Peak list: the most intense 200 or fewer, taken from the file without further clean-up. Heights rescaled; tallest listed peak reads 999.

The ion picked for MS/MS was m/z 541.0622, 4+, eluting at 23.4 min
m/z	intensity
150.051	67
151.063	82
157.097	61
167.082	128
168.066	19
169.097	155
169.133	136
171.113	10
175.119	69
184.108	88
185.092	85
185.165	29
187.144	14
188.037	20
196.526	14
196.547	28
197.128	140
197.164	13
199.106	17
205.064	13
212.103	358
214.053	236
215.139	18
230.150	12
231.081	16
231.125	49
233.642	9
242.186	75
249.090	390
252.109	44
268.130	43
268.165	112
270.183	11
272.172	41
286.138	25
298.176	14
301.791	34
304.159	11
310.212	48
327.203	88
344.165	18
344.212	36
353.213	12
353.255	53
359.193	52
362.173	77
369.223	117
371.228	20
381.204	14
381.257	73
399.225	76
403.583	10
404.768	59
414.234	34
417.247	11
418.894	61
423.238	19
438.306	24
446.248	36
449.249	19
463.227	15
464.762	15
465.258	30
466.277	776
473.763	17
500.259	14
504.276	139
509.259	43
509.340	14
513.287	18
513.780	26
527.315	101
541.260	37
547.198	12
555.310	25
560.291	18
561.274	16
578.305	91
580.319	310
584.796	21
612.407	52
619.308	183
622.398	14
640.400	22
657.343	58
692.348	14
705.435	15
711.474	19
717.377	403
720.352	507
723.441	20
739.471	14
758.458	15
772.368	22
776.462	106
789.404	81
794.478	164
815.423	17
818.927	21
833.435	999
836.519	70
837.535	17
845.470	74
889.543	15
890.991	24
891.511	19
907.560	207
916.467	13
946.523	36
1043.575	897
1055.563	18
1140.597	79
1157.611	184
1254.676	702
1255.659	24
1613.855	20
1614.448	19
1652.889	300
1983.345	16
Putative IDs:
* APVIKPSTLPNPTKHNPPPR: secure
Calculated monoisotopic mass: 2160.2168 Da
Mass error: +1.4 ppm
Cleavages seen: 16 of 19
Protein: ATP citrate synthase (acl2, A0A8S8ZNP2)
Position in protein: 22-41
Taxon: Sordaria macrospora
Identified fragments: [(1043.575, "y9"), (466.277, "y4"), (1254.676, "y11"), (717.377, "y6"), (212.103, "internal PN"), (580.319, "y5"), (1652.889, "y15"), (907.560, "b9"), (1157.611, "y10"), (794.478, "b8"), (169.097, "b2"), (197.128, "internal PV"), (169.133, "internal PV-28"), (167.082, "internal PS-18"), (369.223, "y3"), (268.165, "b3"), (776.462, "b8-18"), (578.305, "internal PTKHN"), (184.108, "internal PN-28"), (327.203, "internal PTK"), (185.092, "internal PS"), (1140.597, "y10-17"), (399.225, "internal PSTL"), (242.186, "internal IK"), (845.470, "y7"), (175.119, "y1"), (418.894, "y11(3+)"), (157.097, "internal PS-28"), (359.193, "y6(2+)"), (310.212, "internal PVI"), (252.109, "internal HN"), (268.130, "internal PST-18"), (272.172, "y2"), (946.523, "y8"), (414.234, "internal KPST"), (465.258, "y8-17(2+)"), (513.780, "y9-17(2+)"), (286.138, "internal PST"), (438.306, "internal PVIK"), (890.991, "y16(2+)"), (423.238, "y7(2+)"), (449.249, "y4-17"), (513.287, "y9-18(2+)"), (215.139, "internal TL"), (473.763, "y8(2+)"), (199.106, "internal PT"), (464.762, "y8-18(2+)"), (889.543, "b9-18"), (187.144, "internal TL-28"), (509.340, "b5"), (230.150, "internal TK"), (171.113, "internal PT-28"), (233.642, "y4(2+)")]
Probably co-isolated: TM[Oxidation]ITDSIER (2+), giving b2 249.090, y2 304.159, b3 362.173, y3 417.247, y4 504.276, y5 619.308, y6 720.352, y7 833.435

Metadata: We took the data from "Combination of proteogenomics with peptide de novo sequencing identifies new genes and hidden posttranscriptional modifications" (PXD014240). Species: Sordaria macrospora. Conditions of this sample: strain: R19027 (wild type); genotype: wild type; genome: PRJNA391581; material: mycelium; time: 7 days; medium: BMM liquid medium; method: trypsin digestion, pH 8. Proteolysis: trypsin.